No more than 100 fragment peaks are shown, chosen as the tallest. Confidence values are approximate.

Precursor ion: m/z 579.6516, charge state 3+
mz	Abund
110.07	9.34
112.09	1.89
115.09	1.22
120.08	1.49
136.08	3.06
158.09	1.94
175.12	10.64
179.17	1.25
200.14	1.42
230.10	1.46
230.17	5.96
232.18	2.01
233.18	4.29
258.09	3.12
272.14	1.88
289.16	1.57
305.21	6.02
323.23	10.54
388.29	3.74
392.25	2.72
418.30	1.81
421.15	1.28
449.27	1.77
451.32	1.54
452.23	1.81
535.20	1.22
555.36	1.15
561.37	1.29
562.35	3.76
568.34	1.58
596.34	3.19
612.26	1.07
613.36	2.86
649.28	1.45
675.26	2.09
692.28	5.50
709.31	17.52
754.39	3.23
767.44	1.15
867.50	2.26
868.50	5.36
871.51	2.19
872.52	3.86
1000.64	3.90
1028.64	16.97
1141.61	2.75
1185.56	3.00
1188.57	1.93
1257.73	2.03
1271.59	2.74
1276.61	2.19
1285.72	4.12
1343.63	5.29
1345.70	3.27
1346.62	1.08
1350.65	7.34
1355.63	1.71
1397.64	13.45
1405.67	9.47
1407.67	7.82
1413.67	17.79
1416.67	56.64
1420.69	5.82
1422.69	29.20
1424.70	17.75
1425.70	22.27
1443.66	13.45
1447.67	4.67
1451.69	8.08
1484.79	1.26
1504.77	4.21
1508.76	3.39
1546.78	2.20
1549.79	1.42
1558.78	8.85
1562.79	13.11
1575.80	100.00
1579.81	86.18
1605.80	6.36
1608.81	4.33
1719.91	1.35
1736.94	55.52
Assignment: (+304.21)-SGFK(+304.21)PC(+57.02)YNR (90%)
Mods: a TMTpro tag on the N-terminus, a TMTpro tag on K4 and carbamidomethylation on C6
Theoretical neutral mass: 1735.9325 Da
Precursor mass error: +0.3 ppm
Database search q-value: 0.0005
Precursor neutral mass: 1735.933 Da
Order taken from the database: none
Assignments: 175.12 [y1] | 289.16 [y2] | 452.23 [y3] | 612.26 [y4] | 709.31 [y5] | 1141.61 [y6] | 1345.70 [y8] | 392.25 [b1] | 449.27 [b2] | 596.34 [b3] | 1028.64 [b4] | 1285.72 [b6] | 158.09 [y1-NH3] | 272.14 [y2-NH3] | 692.28 [y5-NH3] | 568.34 [a3] | 1000.64 [a4] | 1257.73 [a6] | 1736.94 [prec] | 112.09 [imm R-NH3] | 120.08 [imm F] | 136.08 [imm Y] | 305.21 [whole tag]

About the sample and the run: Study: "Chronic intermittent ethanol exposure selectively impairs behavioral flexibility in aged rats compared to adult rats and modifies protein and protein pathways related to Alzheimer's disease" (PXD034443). Species of origin: Rattus norvegicus. The sample: material: hippocampus; time: aged (70 weeks old at start); tmt mix: ethanol gavage and water gavage rats; fraction: 5. Protease used: trypsin. Acquisition was done on Q Exactive HF.